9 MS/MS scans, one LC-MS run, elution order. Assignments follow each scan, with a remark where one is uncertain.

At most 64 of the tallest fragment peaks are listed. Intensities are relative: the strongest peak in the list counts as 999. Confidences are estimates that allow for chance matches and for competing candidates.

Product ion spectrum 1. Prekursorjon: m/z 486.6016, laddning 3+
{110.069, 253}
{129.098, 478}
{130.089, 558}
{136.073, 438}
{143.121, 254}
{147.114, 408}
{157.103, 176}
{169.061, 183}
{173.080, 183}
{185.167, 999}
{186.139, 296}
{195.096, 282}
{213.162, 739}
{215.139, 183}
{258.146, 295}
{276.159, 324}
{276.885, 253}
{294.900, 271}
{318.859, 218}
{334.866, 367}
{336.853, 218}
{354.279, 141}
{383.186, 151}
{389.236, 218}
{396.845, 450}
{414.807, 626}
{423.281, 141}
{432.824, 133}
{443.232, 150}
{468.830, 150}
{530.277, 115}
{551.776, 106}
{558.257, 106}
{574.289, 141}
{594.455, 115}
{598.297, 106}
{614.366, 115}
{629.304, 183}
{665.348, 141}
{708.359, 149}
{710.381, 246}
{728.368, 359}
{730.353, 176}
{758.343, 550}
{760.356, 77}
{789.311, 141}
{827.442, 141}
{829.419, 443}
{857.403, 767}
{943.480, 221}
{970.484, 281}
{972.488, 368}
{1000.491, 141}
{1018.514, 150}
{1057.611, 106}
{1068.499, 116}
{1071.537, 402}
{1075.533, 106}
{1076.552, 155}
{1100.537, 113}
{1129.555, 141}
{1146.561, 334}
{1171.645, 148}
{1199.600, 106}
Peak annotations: 185.167 [a2], 213.162 [b2], 147.114 [y1], 1146.561 [y10], 276.159 [y2], 258.146 [y2-H2O], 389.236 [y3], 629.304 [y5-H2O], 1129.555 [y10-NH3], 1075.533 [y9]
Top candidate: IVVATNRGEELEK
Confidence: 0.99
Calculated monoisotopic mass: 1456.7886 Da
Backbone bonds with an ion: 6 of 12

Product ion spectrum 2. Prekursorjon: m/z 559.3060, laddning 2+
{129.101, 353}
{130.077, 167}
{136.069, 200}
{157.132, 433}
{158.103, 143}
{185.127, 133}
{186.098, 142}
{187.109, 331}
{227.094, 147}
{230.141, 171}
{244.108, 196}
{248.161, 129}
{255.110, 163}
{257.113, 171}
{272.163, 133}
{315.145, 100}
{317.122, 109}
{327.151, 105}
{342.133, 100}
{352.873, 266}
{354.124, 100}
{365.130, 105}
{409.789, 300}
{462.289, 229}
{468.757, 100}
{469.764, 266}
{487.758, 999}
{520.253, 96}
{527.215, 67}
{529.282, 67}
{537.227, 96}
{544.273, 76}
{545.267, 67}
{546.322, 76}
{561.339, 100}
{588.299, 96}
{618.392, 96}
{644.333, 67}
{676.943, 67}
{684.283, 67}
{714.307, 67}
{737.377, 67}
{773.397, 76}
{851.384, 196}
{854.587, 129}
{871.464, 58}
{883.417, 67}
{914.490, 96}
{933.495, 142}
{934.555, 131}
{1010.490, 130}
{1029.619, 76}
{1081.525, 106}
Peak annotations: 157.132 [a2], 129.101 [y1-H2O], 462.289 [y4], 933.495 [y9], 185.127 [b2], 248.161 [y2], 618.392 [y6]
Top candidate: LAEDAGVTITK
Confidence: 0.90
Calculated monoisotopic mass: 1116.6027 Da
Backbone bonds with an ion: 4 of 10

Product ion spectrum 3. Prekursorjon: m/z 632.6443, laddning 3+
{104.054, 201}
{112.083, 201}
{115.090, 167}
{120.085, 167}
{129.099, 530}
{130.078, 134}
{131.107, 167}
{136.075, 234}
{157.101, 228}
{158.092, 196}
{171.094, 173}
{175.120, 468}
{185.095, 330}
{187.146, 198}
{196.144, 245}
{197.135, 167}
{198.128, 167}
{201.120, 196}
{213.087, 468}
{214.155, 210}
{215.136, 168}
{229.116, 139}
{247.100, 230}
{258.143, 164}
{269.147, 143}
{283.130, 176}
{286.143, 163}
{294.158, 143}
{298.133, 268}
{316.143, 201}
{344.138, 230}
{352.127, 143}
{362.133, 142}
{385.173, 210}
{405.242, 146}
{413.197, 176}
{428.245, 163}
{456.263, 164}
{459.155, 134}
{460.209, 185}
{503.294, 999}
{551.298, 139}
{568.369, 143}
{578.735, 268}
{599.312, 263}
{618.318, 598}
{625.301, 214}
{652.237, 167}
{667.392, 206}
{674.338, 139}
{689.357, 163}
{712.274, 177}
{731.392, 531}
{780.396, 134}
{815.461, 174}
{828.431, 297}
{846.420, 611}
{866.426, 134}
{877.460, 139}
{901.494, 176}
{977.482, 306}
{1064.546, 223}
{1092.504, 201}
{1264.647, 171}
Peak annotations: 503.294 [y4], 846.420 [y7], 618.318 [y5], 731.392 [y6], 175.120 [y1], 977.482 [y8], 828.431 [y7-H2O], 136.075 [imm(Y)], 214.155 [a2], 1092.504 [y9], 104.054 [imm(M)], 158.092 [y1-NH3], 689.357 [b6-H2O], 459.155 [internal-PDMD]
Top candidate: QLKYSSPDMDLDSLQR
Confidence: 0.90
Calculated monoisotopic mass: 1894.9095 Da
Backbone bonds with an ion: 7 of 15

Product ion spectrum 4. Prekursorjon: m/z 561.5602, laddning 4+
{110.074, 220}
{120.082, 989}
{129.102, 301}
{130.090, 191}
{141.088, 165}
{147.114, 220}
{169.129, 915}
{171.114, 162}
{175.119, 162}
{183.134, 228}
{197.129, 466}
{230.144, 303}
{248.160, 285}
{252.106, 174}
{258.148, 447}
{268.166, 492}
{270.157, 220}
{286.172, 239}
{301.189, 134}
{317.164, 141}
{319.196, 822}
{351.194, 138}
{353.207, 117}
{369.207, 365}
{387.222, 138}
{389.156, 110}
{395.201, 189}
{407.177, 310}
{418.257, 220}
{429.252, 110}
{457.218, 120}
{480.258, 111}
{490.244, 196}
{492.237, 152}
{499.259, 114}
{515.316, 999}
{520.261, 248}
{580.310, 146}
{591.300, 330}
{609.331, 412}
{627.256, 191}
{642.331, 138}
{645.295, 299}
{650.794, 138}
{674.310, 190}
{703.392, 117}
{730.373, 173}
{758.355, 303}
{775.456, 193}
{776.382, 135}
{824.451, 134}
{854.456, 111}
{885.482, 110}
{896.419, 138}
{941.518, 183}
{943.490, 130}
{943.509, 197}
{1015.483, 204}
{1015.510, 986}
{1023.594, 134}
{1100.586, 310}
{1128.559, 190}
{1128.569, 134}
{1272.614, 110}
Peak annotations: 515.316 [y5], 120.082 [imm(F)], 319.196 [y3], 268.166 [internal-PVA], 258.148 [b3], 609.331 [b6], 591.300 [b12-H2O 2+], 1100.586 [a11], 129.102 [y1-H2O], 248.160 [y2], 110.074 [imm(H)], 147.114 [y1], 1015.483 [b10], 301.189 [y3-H2O], 1128.569 [b11]
Top candidate: TGVIHTPHGDIATPAFIPVATK
Confidence: 0.90
Calculated monoisotopic mass: 2242.2110 Da
Backbone bonds with an ion: 8 of 21

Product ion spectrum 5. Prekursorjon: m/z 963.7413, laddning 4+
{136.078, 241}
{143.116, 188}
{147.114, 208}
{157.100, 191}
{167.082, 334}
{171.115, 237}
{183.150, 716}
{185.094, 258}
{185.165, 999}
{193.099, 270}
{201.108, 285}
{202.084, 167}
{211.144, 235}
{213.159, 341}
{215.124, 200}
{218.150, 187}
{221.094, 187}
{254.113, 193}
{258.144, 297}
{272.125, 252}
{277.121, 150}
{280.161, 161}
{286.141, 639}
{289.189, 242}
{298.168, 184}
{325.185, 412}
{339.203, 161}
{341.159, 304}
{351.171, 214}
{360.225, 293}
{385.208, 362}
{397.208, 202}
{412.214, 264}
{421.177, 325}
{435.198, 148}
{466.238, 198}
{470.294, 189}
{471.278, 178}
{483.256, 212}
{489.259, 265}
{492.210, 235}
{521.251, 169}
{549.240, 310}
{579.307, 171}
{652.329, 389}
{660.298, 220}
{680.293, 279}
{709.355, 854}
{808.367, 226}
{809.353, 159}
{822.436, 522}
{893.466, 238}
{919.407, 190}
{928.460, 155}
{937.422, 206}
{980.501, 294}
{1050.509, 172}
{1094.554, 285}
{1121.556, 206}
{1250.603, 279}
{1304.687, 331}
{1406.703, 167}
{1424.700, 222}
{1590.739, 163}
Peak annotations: 185.165 [a2], 709.355 [y7], 286.141 [internal-DGI], 822.436 [y8], 325.185 [internal-PLN], 652.329 [y6], 385.208 [b4], 213.159 [b2], 1304.687 [y13], 549.240 [internal-PNEAH], 980.501 [y10], 360.225 [y4], 1094.554 [y11], 489.259 [y5], 272.125 [internal-VDG], 289.189 [y3], 136.078 [imm(Y)], 893.466 [y9], 483.256 [internal-PLNSA], 147.114 [y1], 397.208 [internal-GIEP], 218.150 [y2]
Top candidate: LVDGIEPNEAHMKELAESSPSIVTPLNSAIGYEAAAK
Confidence: 0.90
Calculated monoisotopic mass: 3850.9299 Da
Backbone bonds with an ion: 14 of 36

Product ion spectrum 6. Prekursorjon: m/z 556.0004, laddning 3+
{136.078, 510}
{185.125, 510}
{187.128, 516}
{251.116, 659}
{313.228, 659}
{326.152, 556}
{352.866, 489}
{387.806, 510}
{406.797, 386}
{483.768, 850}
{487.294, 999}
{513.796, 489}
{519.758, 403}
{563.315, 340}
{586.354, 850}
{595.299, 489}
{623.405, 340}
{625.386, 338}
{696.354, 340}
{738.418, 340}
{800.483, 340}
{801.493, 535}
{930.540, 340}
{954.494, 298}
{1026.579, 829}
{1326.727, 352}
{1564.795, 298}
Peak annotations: 487.294 [y4], 1026.579 [y9], 185.125 [b2], 513.796 [y9 2+]
Top candidate: LAAITGIPETLVAIQR
Confidence: 0.60

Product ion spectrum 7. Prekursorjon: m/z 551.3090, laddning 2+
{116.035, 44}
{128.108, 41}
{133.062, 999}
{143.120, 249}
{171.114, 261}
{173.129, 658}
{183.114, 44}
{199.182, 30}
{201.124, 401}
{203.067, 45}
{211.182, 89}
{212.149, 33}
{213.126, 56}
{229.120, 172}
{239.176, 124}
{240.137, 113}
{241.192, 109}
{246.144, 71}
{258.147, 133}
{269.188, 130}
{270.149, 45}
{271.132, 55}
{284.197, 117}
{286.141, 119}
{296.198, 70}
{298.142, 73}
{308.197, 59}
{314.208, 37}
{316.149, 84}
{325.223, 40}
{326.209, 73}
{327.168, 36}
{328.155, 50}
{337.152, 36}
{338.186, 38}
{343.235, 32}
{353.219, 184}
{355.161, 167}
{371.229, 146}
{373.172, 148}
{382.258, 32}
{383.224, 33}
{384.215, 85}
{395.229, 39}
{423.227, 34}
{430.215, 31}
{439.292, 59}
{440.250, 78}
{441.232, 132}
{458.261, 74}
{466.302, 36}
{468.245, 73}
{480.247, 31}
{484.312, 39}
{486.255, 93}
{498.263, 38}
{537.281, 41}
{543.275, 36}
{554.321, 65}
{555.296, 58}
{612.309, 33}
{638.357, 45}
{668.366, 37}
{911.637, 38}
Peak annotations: 133.062 [y1], 173.129 [a2], 201.124 [b2], 171.114 [internal-LG], 143.120 [internal-LG-CO], 353.219 [b4-H2O], 229.120 [y2-NH3], 373.172 [internal-GLSD], 371.229 [b4], 258.147 [internal-GLS], 286.141 [y3-NH3], 284.197 [internal-LLG], 316.149 [internal-LSD], 298.142 [internal-LSD-H2O], 246.144 [y2], 296.198 [b3-H2O], 203.067 [internal-SD], 183.114 [b2-H2O], 116.035 [y1-NH3], 484.312 [b5], 668.366 [b7-H2O], 314.208 [b3], 466.302 [b5-H2O], 343.235 [a4]
Top candidate: SLLGLSDLGLN
Confidence: 0.99
Calculated monoisotopic mass: 1100.6077 Da
Backbone bonds with an ion: 6 of 10

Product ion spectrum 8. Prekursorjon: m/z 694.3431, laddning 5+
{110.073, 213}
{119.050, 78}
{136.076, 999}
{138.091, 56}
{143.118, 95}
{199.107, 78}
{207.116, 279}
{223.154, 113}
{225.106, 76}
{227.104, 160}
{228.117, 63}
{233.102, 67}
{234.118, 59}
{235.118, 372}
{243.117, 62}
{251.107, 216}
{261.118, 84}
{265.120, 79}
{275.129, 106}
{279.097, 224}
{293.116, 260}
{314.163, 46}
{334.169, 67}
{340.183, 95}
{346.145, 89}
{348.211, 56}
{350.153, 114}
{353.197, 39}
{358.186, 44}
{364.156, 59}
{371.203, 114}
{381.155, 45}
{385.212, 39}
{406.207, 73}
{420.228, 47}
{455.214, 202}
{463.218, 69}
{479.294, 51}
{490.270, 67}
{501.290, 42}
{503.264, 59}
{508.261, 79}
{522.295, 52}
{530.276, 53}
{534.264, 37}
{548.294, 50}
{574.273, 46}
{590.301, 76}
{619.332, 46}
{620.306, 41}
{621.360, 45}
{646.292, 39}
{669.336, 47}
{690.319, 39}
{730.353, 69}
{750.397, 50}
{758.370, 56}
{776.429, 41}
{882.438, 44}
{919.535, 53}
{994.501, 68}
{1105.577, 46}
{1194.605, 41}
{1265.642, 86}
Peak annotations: 136.076 [imm(Y)], 110.073 [imm(H)], 455.214 [internal-PELD], 371.203 [y3], 143.118 [a2], 1265.642 [y11], 508.261 [y4], 463.218 [b4], 994.501 [y8], 750.397 [y6], 1194.605 [y10], 353.197 [y3-H2O]
Top candidate: AVYELPELDYAYDALEPHIAAEIMELHHSK
Confidence: 0.60

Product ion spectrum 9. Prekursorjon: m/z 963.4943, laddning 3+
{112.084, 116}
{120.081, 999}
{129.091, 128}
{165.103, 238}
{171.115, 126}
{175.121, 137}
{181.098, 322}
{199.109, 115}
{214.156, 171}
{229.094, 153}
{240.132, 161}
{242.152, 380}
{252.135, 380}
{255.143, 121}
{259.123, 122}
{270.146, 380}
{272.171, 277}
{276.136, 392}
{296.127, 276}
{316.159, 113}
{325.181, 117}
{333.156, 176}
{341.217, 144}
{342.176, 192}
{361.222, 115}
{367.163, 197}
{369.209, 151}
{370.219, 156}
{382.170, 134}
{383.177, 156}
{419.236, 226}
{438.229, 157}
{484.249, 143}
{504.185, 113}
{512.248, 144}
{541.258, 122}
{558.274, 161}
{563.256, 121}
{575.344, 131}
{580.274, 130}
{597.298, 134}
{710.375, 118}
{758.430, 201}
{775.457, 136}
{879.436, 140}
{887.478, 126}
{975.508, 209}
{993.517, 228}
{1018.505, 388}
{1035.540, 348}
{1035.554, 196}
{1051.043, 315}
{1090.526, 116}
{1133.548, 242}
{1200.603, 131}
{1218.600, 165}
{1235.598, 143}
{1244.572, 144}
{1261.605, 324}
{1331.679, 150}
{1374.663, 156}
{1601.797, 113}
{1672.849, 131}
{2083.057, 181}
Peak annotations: 120.081 [imm(F)], 276.136 [internal-FQ], 1018.505 [y8-NH3], 270.146 [internal-PTA], 242.152 [b3], 252.135 [internal-PTA-H2O], 1035.540 [y8], 1261.605 [y10-NH3], 181.098 [internal-PT-H2O], 1051.043 [y18 2+], 272.171 [y2], 1133.548 [y9-NH3], 993.517 [y17-H2O 2+], 419.236 [y3], 758.430 [y6-NH3], 342.176 [internal-NNL], 2083.057 [y18-H2O], 333.156 [internal-FQG], 214.156 [a3], 1374.663 [y11-NH3], 229.094 [internal-NN], 341.217 [internal-NLI], 175.121 [y1], 775.457 [y6], 597.298 [internal-PTAVNN], 575.344 [y4], 887.478 [y7-NH3], 171.115 [internal-GI], 255.143 [y2-NH3], 199.109 [internal-PT], 1601.797 [y13-NH3]
Top candidate: AGIFQGVDPTAVNNLIQDMETVRFPR
Confidence: 0.90
Calculated monoisotopic mass: 2887.4651 Da
Backbone bonds with an ion: 8 of 25

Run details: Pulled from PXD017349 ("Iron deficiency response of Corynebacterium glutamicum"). The biological material was derived from Corynebacterium glutamicum ATCC 13032. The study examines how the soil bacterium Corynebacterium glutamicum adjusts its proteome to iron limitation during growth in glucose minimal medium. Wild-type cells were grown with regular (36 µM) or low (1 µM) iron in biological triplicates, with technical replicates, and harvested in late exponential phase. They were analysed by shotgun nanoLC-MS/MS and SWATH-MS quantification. Recorded for this sample: strain: ATCC 13032; genotype: wild type; material: cells; medium: glucose minimal medium; time: late exponential phase; treatment: regular iron; dose: 36 µM iron. Proteins were cut into peptides with trypsin. Spectra were acquired on TripleTOF 6600.